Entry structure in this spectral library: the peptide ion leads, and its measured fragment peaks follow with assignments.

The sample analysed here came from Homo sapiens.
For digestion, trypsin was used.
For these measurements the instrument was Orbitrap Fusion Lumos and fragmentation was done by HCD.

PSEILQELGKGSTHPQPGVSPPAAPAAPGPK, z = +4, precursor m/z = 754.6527
157.0970 [8] a2
169.0970 [6] int(PA)
178.2436 [9]
185.0918 [9] b2
226.1184 [7] int(PQ)
226.1548 [4] y2-H2O
240.1340 [9] int(PAA)
244.1653 [4] y2
266.1496 [10] int(PPA)
296.1237 [6] b3-H2O
314.1344 [13] b3
319.1868 [46] y7^2+
323.1711 [8] int(PQP)
337.1867 [13] int(PPAA)
341.1817 [7] int(PGVS)
354.7054 [5] y8^2+
398.2396 [43] y4
399.2236 [4] a4
427.2185 [17] b4
438.2343 [4] int(PGVSP)
438.7502 [15] y10^2+
469.2765 [9] y5
487.2766 [99] y11^2+
540.3128 [10]
548.2823 [4]
566.2930 [4] int(PQPGVS)
568.2960 [6] b16^3+
619.6542 [7] b18^3+
637.3661 [100] y7
643.3458 [4]
653.0116 [5]
657.3640 [8] y15^2+
668.3603 [5] b6
675.6842 [36]
681.6876 [16] b20^3+
708.0350 [5]
708.4033 [26] y8
714.0381 [26] b21^3+
739.3854 [9] b14^2+
779.4400 [29] y9
797.4033 [11] b7
851.9406 [34] b16^2+
876.4925 [81] y10
898.4279 [6]
910.4860 [7] b8
911.4287 [4]
920.9796 [5]
928.9771 [12] b18^2+
964.5096 [10]
973.5445 [20] y11
978.5112 [26] b19^2+
1007.0227 [4]
1013.0220 [80] b20-H2O^2+
1022.0275 [76] b20^2+
1060.5775 [8] y12
1115.5587 [4]
1133.5674 [7]
1154.5964 [8] b23^2+
1190.1167 [11] b24^2+
1246.6531 [4]
1313.7181 [9] y15
1375.6930 [5]
1477.7611 [18] b14
1702.8726 [4] b16
Est. probability: 99%

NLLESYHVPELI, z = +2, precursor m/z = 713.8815
127.0864 [5]
129.1021 [16]
130.0650 [20]
132.1017 [10] y1
136.0755 [7] immonium Y
147.1126 [5]
155.1177 [7]
159.0914 [5]
170.0598 [11]
173.0918 [5]
178.2388 [7]
178.2437 [12]
183.1125 [13]
190.1183 [5]
199.1802 [7]
200.1390 [100] a2
215.1386 [6] int(LE-CO)
217.1332 [10]
227.1022 [13] int(PE)
227.1750 [4] y2-H2O
228.1339 [45] b2
229.1543 [11]
237.1342 [5] int(HV)
243.1335 [6] int(LE)
245.1855 [18] y2
260.1237 [12]
277.1502 [9]
324.1913 [5] b3-NH3
340.1863 [11] int(PEL)
341.2180 [34] b3
388.1610 [10] int(SYH)
400.1974 [6] int(YHV)
471.2807 [20] y4
487.2292 [18] int(SYHV)
517.2034 [16] int(ESYH)
570.3489 [5] y5
588.2767 [8]
598.2611 [8]
616.2714 [43]
630.2875 [16]
635.3539 [10]
701.3604 [10]
707.4075 [5] y6
729.3552 [60]
808.4902 [5]
826.4083 [5]
829.4180 [5] a7
842.3661 [8]
852.4232 [5]
853.4391 [7]
857.4133 [20] b7
928.4862 [5] a8
939.4556 [6] b8-NH3
955.4495 [21]
956.4814 [36] b8
957.5016 [10] y8
966.5229 [5]
984.5709 [5]
1068.5333 [21] y9-H2O
1086.5439 [24] y9
1165.5499 [6] b10-NH3
1182.5759 [35] b10
1199.6274 [34] y10
1295.6597 [9] b11
Est. probability: 99%